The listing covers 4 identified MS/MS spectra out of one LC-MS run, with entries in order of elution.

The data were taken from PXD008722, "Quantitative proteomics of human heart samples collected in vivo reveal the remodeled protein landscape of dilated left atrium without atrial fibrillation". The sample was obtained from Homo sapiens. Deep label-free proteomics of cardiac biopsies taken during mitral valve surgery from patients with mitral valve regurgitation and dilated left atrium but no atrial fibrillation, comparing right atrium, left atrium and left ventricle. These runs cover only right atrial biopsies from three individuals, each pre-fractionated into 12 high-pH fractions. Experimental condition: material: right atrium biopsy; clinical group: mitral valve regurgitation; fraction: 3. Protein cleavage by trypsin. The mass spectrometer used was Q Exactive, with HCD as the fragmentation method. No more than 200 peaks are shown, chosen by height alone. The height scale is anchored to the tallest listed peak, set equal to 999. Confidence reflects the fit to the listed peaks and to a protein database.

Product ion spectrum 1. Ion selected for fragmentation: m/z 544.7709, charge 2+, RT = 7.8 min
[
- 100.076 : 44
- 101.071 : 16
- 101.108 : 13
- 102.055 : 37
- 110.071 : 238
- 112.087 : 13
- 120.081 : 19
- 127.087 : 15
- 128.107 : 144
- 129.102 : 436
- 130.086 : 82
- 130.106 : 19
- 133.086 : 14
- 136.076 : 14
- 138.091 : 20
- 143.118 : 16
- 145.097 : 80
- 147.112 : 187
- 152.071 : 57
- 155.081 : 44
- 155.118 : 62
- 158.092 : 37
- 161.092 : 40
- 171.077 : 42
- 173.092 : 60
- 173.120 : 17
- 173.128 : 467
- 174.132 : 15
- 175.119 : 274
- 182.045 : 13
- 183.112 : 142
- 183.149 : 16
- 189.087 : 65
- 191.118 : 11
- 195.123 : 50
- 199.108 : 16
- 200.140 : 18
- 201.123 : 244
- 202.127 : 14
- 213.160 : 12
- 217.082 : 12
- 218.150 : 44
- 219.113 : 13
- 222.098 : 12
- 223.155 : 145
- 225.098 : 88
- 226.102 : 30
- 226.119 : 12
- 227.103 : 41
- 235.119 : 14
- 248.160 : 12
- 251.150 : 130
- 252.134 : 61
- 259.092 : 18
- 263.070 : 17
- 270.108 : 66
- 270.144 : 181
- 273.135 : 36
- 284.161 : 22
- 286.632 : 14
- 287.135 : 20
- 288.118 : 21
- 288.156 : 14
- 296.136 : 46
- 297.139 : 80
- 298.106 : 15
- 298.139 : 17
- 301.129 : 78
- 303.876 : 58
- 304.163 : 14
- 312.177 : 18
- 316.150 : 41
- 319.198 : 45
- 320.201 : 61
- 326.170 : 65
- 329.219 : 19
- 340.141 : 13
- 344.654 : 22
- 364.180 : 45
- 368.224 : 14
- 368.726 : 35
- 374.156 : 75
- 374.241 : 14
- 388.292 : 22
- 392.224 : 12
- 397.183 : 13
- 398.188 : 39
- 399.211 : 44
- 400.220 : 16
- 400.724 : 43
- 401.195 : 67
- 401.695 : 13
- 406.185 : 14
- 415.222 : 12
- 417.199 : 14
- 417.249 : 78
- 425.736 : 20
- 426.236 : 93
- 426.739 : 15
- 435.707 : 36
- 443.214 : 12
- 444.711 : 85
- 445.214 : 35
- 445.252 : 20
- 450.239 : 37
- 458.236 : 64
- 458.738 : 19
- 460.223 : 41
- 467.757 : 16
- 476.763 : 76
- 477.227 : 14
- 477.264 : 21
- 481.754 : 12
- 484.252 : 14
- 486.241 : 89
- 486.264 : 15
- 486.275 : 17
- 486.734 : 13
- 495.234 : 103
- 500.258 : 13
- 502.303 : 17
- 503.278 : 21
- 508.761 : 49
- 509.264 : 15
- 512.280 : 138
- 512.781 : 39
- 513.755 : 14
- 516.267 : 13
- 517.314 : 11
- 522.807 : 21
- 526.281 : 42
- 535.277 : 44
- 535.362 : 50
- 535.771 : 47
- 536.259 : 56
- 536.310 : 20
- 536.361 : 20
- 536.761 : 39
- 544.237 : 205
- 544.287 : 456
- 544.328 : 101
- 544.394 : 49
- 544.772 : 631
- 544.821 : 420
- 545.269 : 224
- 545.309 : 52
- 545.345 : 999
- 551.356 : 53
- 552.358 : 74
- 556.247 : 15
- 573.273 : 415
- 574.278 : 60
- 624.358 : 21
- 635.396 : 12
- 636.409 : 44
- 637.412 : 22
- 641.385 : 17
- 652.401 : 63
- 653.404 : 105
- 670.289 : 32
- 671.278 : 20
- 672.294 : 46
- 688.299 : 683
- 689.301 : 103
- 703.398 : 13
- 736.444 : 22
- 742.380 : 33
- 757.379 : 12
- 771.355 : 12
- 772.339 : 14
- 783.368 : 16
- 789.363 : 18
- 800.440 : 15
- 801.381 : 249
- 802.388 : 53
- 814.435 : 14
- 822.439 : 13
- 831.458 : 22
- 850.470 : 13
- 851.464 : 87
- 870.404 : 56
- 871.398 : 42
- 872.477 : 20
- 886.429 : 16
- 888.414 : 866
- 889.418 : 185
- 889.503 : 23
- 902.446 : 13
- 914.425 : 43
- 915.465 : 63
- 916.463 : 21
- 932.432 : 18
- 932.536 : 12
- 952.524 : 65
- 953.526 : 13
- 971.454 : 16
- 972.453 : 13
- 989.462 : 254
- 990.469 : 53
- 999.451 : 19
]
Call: VTSLDSSSHR
Estimated probability: 0.99
Also possible: none
Calculated mass: 1087.5258 Da | Protein: Ryanodine receptor 2 (RYR2, Q92736) | Measured neutral mass: 1087.527 Da
Explained peaks: 175.119 (y1 +R), 312.177 (y2 +H), 399.211 (y3 +S), 486.241 (y4 +S), 573.273 (y5 +S), 688.299 (y6 +D), 344.654 (y6++), 801.381 (y7 +L), 401.195 (y7++), 888.414 (y8 +S), 444.711 (y8++), 989.462 (y9 +T), 495.234 (y9++), 201.123 (b2 +VT), 288.156 (b3 +S), 516.267 (b5 +LD), 914.425 (b9), 158.092 (y1-NH3), 556.247 (y5-NH3), 670.289 (y6-H2O), 671.278 (y6-NH3), 783.368 (y7-H2O), 870.404 (y8-H2O), 435.707 (y8-H2O++), 971.454 (y9-H2O), 183.112 (b2-H2O), 270.144 (b3-H2O), 173.128 (a2), 886.429 (a9), 536.259 (precursor-NH3++), 544.772 (precursor++), 161.092 (internal TS-CO), 171.077 (internal TS-H2O), 189.087 (internal TS), 225.098 (internal SH), 298.139 (internal SLD-H2O), 316.150 (internal SLD), 417.199 (internal TSLD), 110.071 (Imm-H), 112.087 (Imm-R-NH3), 174.132 (a2 iso1), 202.127 (b2 iso1), 226.102 (internal SH iso1), 401.695 (y7++ iso1), 445.214 (y8++ iso1), 536.761 (precursor-NH3++ iso1), 545.269 (precursor++ iso1), 574.278 (y5 iso1), 689.301 (y6 iso1), 802.388 (y7 iso1), 889.418 (y8 iso1), 972.453 (y9-H2O iso1), 990.469 (y9 iso1)

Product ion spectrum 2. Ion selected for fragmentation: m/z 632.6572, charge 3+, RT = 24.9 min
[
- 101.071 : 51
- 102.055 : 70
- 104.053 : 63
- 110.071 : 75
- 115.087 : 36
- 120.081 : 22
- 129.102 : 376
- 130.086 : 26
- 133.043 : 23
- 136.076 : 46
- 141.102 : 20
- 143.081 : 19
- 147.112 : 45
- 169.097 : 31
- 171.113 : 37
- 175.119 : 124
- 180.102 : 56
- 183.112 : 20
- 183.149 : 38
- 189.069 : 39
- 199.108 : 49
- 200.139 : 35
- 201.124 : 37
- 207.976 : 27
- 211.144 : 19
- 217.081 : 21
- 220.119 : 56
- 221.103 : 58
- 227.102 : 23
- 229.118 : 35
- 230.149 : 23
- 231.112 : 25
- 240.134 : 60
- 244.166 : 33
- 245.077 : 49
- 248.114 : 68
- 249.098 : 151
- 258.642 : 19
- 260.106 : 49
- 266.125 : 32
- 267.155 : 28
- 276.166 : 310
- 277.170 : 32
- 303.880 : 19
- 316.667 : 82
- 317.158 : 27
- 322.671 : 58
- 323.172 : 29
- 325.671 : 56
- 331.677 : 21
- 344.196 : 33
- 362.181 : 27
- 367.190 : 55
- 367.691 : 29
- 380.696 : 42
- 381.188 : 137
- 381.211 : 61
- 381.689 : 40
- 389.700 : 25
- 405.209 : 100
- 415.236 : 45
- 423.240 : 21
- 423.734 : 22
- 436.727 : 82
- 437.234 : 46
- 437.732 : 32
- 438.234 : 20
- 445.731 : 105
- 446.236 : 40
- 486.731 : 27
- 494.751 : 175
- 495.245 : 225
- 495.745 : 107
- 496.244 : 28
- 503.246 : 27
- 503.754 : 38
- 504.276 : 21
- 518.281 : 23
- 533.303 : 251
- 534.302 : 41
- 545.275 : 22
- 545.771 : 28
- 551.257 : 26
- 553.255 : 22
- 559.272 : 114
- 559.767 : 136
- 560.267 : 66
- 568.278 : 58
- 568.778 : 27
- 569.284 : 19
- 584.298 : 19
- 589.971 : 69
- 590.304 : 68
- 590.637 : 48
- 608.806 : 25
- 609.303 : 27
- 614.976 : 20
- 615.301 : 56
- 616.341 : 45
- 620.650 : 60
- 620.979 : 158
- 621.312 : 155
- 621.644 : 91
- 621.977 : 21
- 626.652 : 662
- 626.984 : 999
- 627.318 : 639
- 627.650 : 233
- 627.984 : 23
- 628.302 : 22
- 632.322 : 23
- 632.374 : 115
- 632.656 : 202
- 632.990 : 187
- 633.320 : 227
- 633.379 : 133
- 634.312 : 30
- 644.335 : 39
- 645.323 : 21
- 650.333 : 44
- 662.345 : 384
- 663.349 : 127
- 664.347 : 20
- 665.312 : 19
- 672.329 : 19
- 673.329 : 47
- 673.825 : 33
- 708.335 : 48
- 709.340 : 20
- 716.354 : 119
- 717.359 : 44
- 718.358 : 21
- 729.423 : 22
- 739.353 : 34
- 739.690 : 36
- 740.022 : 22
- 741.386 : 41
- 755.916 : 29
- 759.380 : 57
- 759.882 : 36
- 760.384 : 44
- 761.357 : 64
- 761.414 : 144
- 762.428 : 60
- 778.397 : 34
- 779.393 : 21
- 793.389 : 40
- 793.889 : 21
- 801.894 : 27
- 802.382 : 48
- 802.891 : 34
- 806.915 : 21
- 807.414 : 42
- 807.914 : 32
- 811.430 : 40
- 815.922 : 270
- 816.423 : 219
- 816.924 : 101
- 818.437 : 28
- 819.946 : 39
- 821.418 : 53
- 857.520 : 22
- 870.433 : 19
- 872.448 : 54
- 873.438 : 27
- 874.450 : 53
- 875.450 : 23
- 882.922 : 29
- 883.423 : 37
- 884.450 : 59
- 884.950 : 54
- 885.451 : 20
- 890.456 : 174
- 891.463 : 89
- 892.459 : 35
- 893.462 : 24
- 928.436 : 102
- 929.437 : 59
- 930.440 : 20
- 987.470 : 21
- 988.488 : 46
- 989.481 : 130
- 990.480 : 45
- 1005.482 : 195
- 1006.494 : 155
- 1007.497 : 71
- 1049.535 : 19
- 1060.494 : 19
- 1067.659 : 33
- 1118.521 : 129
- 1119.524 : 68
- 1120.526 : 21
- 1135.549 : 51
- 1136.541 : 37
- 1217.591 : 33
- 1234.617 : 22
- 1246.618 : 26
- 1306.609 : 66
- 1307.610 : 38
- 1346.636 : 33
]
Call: QHLRDQLDEVEKETR
Estimated probability: 0.99
Also possible: none
Calculated mass: 1894.9497 Da | Protein: Intersectin-1 (ITSN1, Q15811) | Measured neutral mass: 1894.950 Da
Explained peaks: 175.119 (y1 +R), 276.166 (y2 +T), 405.209 (y3 +E), 533.303 (y4 +K), 267.155 (y4++), 662.345 (y5 +E), 331.677 (y5++), 761.414 (y6 +V), 381.211 (y6++), 890.456 (y7 +E), 445.731 (y7++), 1005.482 (y8 +D), 503.246 (y8++), 1246.618 (y10 +QL), 759.380 (y12++ +RD), 815.922 (y13++ +L), 884.450 (y14++ +H), 589.971 (y14+++), 266.125 (b2 +QH), 650.333 (b5 +LRD), 325.671 (b5++), 778.397 (b6 +Q), 389.700 (b6++), 503.754 (b8++ +LD), 1135.549 (b9 +E), 568.278 (b9++), 1234.617 (b10 +V), 258.642 (y4-NH3++), 644.335 (y5-H2O), 645.323 (y5-NH3), 322.671 (y5-H2O++), 872.448 (y7-H2O), 436.727 (y7-H2O++), 987.470 (y8-H2O), 615.301 (y10-NH3++), 672.329 (y11-H2O++), 806.915 (y13-H2O++), 807.414 (y13-NH3++), 248.114 (b2-H2O), 249.098 (b2-NH3), 362.181 (b3-NH3), 518.281 (b4-NH3), 316.667 (b5-H2O++), 317.158 (b5-NH3++), 380.696 (b6-H2O++), 381.188 (b6-NH3++), 874.450 (b7-NH3), 437.234 (b7-H2O++), 988.488 (b8-H2O), 989.481 (b8-NH3), 494.751 (b8-H2O++), 495.245 (b8-NH3++), 1118.521 (b9-NH3), 559.272 (b9-H2O++), 559.767 (b9-NH3++), 1217.591 (b10-NH3), 608.806 (b10-H2O++), 609.303 (b10-NH3++), 1346.636 (b11-NH3), 673.329 (b11-H2O++), 801.894 (b13-H2O++), 802.382 (b13-NH3++), 101.071 (a1), 626.652 (precursor-H2O+++), 626.984 (precursor-NH3+++), 632.656 (precursor+++), 201.124 (internal LD-CO), 217.081 (internal DE-CO), 229.118 (internal LD), 245.077 (internal DE), 102.055 (Imm-E), 110.071 (Imm-H), 277.170 (y2 iso1), 323.172 (y5-H2O++ iso1), 381.689 (b6-NH3++ iso1), 437.732 (b7-H2O++ iso1), 438.234 (b7-H2O++ iso2), 446.236 (y7++ iso1), 495.745 (b8-NH3++ iso1), 496.244 (b8-NH3++ iso2), 534.302 (y4 iso1), 560.267 (b9-NH3++ iso1), 568.778 (b9++ iso1), 569.284 (b9++ iso2), 590.304 (y14+++ iso1), 590.637 (y14+++ iso2), 627.318 (precursor-NH3+++ iso1), 627.650 (precursor-NH3+++ iso2), 627.984 (precursor-NH3+++ iso3), 632.990 (precursor+++ iso1), 633.320 (precursor+++ iso2), 663.349 (y5 iso1), 664.347 (y5 iso2), 673.825 (b11-H2O++ iso1), 759.882 (y12++ iso1), 760.384 (y12++ iso2), 802.891 (b13-NH3++ iso1), 807.914 (y13-NH3++ iso1), 816.423 (y13++ iso1), 816.924 (y13++ iso2), 875.450 (b7-NH3 iso1), 884.950 (y14++ iso1), 885.451 (y14++ iso2), 891.463 (y7 iso1), 892.459 (y7 iso2), 893.462 (y7 iso3), 990.480 (b8-NH3 iso1), 1006.494 (y8 iso1), 1007.497 (y8 iso2), 1119.524 (b9-NH3 iso1), 1120.526 (b9-NH3 iso2)

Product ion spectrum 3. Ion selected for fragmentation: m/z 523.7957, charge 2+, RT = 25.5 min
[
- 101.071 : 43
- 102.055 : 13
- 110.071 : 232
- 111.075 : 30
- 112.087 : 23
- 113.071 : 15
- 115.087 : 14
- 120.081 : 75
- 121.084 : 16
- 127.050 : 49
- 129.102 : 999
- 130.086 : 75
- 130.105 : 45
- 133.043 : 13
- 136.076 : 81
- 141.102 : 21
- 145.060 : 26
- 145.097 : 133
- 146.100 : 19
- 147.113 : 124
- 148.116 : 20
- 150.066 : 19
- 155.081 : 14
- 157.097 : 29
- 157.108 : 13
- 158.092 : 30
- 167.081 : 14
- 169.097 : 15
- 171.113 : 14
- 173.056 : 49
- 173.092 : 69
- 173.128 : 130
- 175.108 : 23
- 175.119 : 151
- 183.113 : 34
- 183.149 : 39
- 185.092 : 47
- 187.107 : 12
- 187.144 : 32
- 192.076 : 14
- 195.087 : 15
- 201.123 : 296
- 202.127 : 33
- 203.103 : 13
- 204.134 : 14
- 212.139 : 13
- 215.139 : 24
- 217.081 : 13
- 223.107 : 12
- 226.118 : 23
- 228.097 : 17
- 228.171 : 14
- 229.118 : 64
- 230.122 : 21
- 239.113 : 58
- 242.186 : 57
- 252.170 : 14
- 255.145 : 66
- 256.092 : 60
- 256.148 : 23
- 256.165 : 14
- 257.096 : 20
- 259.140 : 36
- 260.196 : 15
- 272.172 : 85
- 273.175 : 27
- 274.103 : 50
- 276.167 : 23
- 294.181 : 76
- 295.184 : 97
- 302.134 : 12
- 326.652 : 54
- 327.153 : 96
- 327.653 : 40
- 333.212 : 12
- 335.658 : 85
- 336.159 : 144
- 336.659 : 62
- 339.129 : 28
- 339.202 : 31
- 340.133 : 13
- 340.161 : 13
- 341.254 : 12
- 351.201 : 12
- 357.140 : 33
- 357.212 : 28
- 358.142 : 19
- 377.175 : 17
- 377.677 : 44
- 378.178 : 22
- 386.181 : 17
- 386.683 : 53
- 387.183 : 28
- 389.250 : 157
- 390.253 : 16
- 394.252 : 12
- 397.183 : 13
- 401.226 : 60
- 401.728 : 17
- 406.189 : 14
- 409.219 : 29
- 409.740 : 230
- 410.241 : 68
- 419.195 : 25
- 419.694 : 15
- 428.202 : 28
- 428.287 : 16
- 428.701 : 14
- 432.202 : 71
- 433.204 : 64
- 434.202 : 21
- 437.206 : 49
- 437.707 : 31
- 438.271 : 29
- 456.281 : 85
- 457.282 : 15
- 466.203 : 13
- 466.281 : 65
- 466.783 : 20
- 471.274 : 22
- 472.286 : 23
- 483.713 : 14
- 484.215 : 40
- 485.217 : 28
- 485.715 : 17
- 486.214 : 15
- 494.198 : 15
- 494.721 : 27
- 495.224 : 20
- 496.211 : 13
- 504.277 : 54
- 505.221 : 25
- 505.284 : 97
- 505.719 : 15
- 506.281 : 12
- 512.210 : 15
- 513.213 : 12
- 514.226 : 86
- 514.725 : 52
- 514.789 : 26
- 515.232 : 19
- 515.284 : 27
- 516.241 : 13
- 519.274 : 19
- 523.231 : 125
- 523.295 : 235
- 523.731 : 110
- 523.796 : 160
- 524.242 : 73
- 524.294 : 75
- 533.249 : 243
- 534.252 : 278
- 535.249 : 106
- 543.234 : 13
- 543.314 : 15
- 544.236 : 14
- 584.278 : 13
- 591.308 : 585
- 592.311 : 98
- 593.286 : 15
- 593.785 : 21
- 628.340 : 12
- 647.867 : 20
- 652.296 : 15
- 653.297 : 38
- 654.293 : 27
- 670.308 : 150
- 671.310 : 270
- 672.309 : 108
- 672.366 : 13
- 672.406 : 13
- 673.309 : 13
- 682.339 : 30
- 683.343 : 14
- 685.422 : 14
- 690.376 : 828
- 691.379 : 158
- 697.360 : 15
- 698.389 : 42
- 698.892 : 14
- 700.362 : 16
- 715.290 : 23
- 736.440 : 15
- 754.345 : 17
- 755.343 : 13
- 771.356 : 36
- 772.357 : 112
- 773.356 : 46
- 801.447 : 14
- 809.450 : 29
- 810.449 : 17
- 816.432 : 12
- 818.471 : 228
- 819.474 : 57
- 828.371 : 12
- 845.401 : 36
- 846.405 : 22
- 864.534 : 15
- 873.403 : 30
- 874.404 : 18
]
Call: DLKVSDITR
Estimated probability: 0.99
Also possible: none
Calculated mass: 1045.5768 Da | Protein: Titin (TTN, Q8WZ42) | Measured neutral mass: 1045.577 Da
Explained peaks: 175.119 (y1 +R), 276.167 (y2 +T), 389.250 (y3 +I), 504.277 (y4 +D), 591.308 (y5 +S), 690.376 (y6 +V), 818.471 (y7 +K), 409.740 (y7++), 466.281 (y8++ +L), 229.118 (b2 +DL), 357.212 (b3 +K), 456.281 (b4 +V), 543.314 (b5 +S), 157.108 (y1-H2O), 158.092 (y1-NH3), 259.140 (y2-NH3), 672.366 (y6-H2O), 801.447 (y7-NH3), 401.226 (y7-NH3++), 339.202 (b3-H2O), 438.271 (b4-H2O), 201.123 (a2), 428.287 (a4), 514.789 (precursor-H2O++), 515.284 (precursor-NH3++), 523.796 (precursor++), 302.134 (internal VSD), 341.254 (internal LKV), 112.087 (Imm-R-NH3), 202.127 (a2 iso1), 230.122 (b2 iso1), 390.253 (y3 iso1), 401.728 (y7-NH3++ iso1), 410.241 (y7++ iso1), 457.282 (b4 iso1), 466.783 (y8++ iso1), 524.294 (precursor++ iso1), 592.311 (y5 iso1), 691.379 (y6 iso1), 819.474 (y7 iso1)

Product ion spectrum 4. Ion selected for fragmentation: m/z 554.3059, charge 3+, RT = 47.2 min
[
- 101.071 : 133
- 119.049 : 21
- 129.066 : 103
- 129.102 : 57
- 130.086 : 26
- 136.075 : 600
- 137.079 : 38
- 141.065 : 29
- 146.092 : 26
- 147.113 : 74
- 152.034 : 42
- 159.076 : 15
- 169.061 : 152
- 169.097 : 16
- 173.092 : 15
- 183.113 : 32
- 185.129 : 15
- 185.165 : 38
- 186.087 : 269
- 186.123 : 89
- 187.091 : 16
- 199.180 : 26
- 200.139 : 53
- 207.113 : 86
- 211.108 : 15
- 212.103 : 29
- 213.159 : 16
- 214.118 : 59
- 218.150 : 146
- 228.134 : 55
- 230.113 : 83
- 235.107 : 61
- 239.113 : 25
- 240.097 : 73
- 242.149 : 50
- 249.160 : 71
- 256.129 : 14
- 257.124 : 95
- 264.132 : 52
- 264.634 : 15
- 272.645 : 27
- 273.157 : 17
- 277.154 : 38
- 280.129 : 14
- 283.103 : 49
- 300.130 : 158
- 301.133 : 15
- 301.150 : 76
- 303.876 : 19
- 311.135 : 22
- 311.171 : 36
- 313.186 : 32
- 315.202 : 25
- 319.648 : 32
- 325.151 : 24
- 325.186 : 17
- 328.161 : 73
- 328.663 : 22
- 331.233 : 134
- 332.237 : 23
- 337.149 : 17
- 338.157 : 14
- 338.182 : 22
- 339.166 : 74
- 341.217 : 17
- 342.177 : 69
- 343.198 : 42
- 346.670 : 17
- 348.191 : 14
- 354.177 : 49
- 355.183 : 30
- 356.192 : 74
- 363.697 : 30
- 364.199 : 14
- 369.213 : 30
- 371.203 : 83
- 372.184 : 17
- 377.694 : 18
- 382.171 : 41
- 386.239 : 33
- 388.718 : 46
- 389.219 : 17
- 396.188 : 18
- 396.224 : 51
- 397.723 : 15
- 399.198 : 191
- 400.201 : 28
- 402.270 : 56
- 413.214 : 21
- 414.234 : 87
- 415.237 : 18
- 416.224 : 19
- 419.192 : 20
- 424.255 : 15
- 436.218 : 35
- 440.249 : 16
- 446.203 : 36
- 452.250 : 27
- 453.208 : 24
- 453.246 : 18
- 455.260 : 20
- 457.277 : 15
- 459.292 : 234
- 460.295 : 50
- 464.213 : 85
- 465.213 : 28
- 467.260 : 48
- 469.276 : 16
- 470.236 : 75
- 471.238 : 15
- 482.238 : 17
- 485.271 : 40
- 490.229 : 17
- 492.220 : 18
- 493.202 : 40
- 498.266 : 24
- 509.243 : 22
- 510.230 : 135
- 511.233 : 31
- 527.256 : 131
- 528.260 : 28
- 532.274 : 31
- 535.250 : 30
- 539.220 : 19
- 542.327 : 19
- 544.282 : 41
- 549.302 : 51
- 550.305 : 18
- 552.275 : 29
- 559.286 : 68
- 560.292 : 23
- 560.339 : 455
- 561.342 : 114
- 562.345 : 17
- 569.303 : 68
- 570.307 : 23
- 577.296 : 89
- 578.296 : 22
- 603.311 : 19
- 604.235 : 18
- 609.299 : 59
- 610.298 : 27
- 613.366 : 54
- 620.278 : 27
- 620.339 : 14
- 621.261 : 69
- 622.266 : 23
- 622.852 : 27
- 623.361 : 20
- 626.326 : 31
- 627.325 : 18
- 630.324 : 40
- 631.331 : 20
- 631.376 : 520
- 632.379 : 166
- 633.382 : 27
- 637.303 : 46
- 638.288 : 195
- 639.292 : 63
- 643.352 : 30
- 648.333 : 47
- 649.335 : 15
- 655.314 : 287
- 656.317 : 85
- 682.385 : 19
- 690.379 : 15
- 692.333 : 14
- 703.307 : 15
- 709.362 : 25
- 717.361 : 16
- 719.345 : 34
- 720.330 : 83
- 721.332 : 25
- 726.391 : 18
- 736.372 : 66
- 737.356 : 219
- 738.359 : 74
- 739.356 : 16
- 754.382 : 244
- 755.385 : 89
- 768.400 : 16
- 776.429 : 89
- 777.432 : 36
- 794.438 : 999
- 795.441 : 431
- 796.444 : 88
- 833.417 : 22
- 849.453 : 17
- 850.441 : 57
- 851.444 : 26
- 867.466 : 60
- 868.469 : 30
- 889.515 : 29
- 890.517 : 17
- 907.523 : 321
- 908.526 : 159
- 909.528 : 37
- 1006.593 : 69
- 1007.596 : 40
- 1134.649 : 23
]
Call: GQNVQQVIYATGALAK
Estimated probability: 0.99
Also possible: none
Calculated mass: 1659.8944 Da | Protein: Myosin-7 (MYH7, P12883) | Measured neutral mass: 1659.896 Da
Explained peaks: 147.113 (y1 +K), 218.150 (y2 +A), 331.233 (y3 +L), 402.270 (y4 +A), 459.292 (y5 +G), 560.339 (y6 +T), 631.376 (y7 +A), 794.438 (y8 +Y), 397.723 (y8++), 907.523 (y9 +I), 1006.593 (y10 +V), 1134.649 (y11 +Q), 186.087 (b2 +GQ), 300.130 (b3 +N), 399.198 (b4 +V), 527.256 (b5 +Q), 655.314 (b6 +Q), 754.382 (b7 +V), 867.466 (b8 +I), 129.102 (y1-H2O), 130.086 (y1-NH3), 200.139 (y2-H2O), 542.327 (y6-H2O), 613.366 (y7-H2O), 776.429 (y8-H2O), 388.718 (y8-H2O++), 889.515 (y9-H2O), 622.852 (y12-H2O++), 169.061 (b2-NH3), 283.103 (b3-NH3), 382.171 (b4-NH3), 509.243 (b5-H2O), 510.230 (b5-NH3), 637.303 (b6-H2O), 638.288 (b6-NH3), 736.372 (b7-H2O), 737.356 (b7-NH3), 849.453 (b8-H2O), 850.441 (b8-NH3), 371.203 (a4), 726.391 (a7), 129.066 (internal GA), 141.065 (internal TG-H2O), 159.076 (internal TG), 173.092 (internal AT), 185.129 (internal AL), 185.165 (internal VI-CO), 186.123 (internal NV-CO), 207.113 (internal YA-CO), 212.103 (internal ATG-H2O), 213.159 (internal VI), 214.118 (internal NV), 228.134 (internal VQ), 230.113 (internal ATG), 235.107 (internal YA), 242.149 (internal GAL), 249.160 (internal IY-CO), 257.124 (internal QQ), 277.154 (internal IY), 301.150 (internal ATGA), 313.186 (internal GALA), 341.217 (internal QVI), 342.177 (internal QNV), 343.198 (internal TGAL), 348.191 (internal IYA), 356.192 (internal VQQ), 455.260 (internal VQQV), 469.276 (internal QQVI), 470.236 (internal QNVQ), 101.071 (Imm-Q), 136.075 (Imm-Y), 137.079 (Imm-Y iso1), 187.091 (b2 iso1), 301.133 (b3 iso1), 332.237 (y3 iso1), 389.219 (y8-H2O++ iso1), 400.201 (b4 iso1), 460.295 (y5 iso1), 471.238 (internal QNVQ iso1), 511.233 (b5-NH3 iso1), 528.260 (b5 iso1), 561.342 (y6 iso1), 562.345 (y6 iso2), 632.379 (y7 iso1), 633.382 (y7 iso2), 639.292 (b6-NH3 iso1), 656.317 (b6 iso1), 738.359 (b7-NH3 iso1), 755.385 (b7 iso1), 777.432 (y8-H2O iso1), 795.441 (y8 iso1), 796.444 (y8 iso2), 851.444 (b8-NH3 iso1), 868.469 (b8 iso1), 890.517 (y9-H2O iso1), 908.526 (y9 iso1), 909.528 (y9 iso2), 1007.596 (y10 iso1)